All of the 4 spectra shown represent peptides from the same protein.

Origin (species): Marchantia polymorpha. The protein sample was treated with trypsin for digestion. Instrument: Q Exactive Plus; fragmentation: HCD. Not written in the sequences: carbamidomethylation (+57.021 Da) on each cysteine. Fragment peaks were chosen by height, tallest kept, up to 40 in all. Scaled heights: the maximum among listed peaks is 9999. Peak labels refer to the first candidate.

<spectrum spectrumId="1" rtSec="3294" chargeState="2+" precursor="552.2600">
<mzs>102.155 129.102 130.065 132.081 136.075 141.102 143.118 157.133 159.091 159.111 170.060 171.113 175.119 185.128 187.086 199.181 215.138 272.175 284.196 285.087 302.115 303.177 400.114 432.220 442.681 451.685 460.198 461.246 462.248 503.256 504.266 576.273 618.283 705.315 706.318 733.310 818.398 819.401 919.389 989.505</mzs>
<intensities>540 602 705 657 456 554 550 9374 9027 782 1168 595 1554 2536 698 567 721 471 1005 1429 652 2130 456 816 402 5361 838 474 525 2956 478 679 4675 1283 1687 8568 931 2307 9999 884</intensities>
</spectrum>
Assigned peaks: 175.119 y1; 303.177 y2; 432.220 y3; 503.256 y4; 618.283 y5; 733.310 y6; 919.389 y7; 460.198 y7 2+; 185.128 b2; 451.685 y7-NH3 2+; 157.133 a2; 302.115 internal WD; 159.091 imm W
Rank 1: ALWDDAEQR
Est. probability: 0.99
Probable co-eluting peptide: LGIIEDATNR/2 at m/z 551.30, with 171.113 b2; 284.196 b3; 461.246 y4; 576.273 y5; 705.315 y6; 818.398 y7

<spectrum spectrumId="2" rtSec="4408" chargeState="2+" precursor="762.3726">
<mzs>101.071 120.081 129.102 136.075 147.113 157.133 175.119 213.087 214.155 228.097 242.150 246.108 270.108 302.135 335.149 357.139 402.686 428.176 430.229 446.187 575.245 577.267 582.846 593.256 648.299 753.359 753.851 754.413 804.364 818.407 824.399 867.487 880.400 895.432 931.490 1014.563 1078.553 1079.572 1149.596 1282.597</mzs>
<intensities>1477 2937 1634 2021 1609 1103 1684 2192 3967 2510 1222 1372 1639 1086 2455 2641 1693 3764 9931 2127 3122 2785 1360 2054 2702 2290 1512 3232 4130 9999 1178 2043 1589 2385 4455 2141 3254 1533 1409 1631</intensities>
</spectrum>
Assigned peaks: 147.113 y1; 430.229 y4; 577.267 y5; 648.299 y6; 818.407 y8; 931.490 y9; 1078.553 y10; 1149.596 y11; 246.108 b3; 446.187 b5; 593.256 b6; 129.102 y1-H2O; 754.413 y8-CH4SO; 867.487 y9-CH4SO; 1014.563 y10-CH4SO; 228.097 b3-H2O; 357.139 b4-H2O; 428.176 b5-H2O; 575.245 b6-H2O; 242.150 internal GLA; 302.135 internal TEA; 120.081 imm F
Rank 1: SGTEAFIGLAM[Oxidation]PGEK
Est. probability: 0.99

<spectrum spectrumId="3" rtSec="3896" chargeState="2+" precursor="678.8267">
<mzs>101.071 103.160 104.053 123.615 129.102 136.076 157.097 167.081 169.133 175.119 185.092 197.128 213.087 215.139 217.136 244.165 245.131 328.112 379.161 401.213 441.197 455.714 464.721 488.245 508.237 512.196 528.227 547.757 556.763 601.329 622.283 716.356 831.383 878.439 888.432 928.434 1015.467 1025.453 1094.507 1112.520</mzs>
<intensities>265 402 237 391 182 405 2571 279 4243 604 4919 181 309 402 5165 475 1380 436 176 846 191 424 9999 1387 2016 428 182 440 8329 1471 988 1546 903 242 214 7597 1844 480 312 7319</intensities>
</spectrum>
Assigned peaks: 175.119 y1; 401.213 y3; 488.245 y4; 601.329 y5; 716.356 y6; 831.383 y7; 928.434 y8; 464.721 y8 2+; 1015.467 y9; 508.237 y9 2+; 1112.520 y10; 556.763 y10 2+; 622.283 y11 2+; 245.131 b2; 455.714 y8-H2O 2+; 1094.507 y10-H2O; 547.757 y10-H2O 2+; 217.136 a2; 157.097 internal PS-CO; 167.081 internal PS-H2O; 185.092 internal PS; 213.087 internal PD; 328.112 internal PDD; 441.197 internal PDDL; 512.196 internal PSPDD; 528.227 internal PDDLS; 104.053 imm M
Rank 1: LMPSPDDLSPER
Est. probability: 0.99

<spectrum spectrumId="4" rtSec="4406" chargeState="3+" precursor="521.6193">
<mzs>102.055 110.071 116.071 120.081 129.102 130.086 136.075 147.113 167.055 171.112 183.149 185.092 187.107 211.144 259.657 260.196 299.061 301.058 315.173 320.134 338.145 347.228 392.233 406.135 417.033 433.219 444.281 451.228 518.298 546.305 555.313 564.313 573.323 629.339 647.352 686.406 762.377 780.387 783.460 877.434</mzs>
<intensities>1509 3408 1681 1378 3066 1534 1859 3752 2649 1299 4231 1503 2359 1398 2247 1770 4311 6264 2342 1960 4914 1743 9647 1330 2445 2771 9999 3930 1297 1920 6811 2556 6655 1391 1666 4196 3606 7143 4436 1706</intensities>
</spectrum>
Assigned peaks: 147.113 y1; 260.196 y2; 347.228 y3; 444.281 y4; 573.323 y5; 686.406 y6; 783.460 y7; 392.233 y7 2+; 338.145 b3; 451.228 b4; 564.313 b5; 780.387 b7; 877.434 b8; 129.102 y1-H2O; 130.086 y1-NH3; 555.313 y5-H2O; 320.134 b3-H2O; 433.219 b4-H2O; 546.305 b5-H2O; 647.352 b6-H2O; 762.377 b7-H2O; 102.055 a1; 183.149 internal PI-CO; 185.092 internal PS; 211.144 internal PI; 110.071 imm H
Rank 1: EAHLLTDPIEPSLK
Est. probability: 0.99

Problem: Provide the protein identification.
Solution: rhamnogalacturonan endolyase (AXG93_731s1150, A0A176VQJ8).

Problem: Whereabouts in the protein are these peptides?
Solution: LMPSPDDLSPER (167-178), EAHLLTDPIEPSLK (186-199), ALWDDAEQR (302-310), SGTEAFIGLAMPGEK (355-369).

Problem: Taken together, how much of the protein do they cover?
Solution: Covered: 50 of 636 residues = 8%.